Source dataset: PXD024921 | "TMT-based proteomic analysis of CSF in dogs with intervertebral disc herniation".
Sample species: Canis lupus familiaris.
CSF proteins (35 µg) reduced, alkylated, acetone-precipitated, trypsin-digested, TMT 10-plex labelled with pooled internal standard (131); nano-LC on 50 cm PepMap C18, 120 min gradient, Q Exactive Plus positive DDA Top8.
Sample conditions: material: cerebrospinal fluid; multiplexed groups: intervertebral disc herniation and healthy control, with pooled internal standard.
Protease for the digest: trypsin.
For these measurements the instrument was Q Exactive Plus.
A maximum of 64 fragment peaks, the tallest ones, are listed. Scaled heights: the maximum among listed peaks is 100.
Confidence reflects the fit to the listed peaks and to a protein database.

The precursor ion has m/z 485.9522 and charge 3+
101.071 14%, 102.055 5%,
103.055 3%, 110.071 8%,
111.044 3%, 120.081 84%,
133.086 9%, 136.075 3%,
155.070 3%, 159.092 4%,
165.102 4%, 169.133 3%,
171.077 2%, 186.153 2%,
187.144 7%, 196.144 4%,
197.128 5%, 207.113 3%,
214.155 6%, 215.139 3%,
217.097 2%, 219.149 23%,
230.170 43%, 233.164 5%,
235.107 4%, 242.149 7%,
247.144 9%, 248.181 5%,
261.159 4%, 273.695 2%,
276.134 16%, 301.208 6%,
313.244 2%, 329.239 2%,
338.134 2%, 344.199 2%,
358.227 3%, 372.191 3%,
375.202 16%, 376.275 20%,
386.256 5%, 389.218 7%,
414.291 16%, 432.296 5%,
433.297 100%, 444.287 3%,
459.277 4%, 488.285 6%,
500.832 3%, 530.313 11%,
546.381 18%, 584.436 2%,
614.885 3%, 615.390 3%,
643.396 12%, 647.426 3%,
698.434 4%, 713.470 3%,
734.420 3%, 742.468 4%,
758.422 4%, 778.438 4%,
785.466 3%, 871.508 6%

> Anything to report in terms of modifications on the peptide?
Yes, the following: a TMT 6/10/11-plex tag on K11.

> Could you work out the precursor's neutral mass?
1454.835 Da, calculated as (m/z − 1.00728) × 3.

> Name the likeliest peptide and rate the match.
- VFQLFSSTLGK[TMT6plex], probability 0.99

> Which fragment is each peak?
mz,ion
376.275,y1
433.297,y2
546.381,y3
273.695,y3++
647.426,y4
247.144,b2
375.202,b3
488.285,b4
219.149,a2
187.144,internal TL-CO
197.128,internal TL-H2O
207.113,internal FS-CO
214.155,internal QL-CO
215.139,internal TL
217.097,internal FS-H2O
233.164,internal LF-CO
235.107,internal FS
242.149,internal QL
261.159,internal LF
276.134,internal FQ
389.218,internal FQL
101.071,Imm-Q
120.081,Imm-F
230.170,tag ion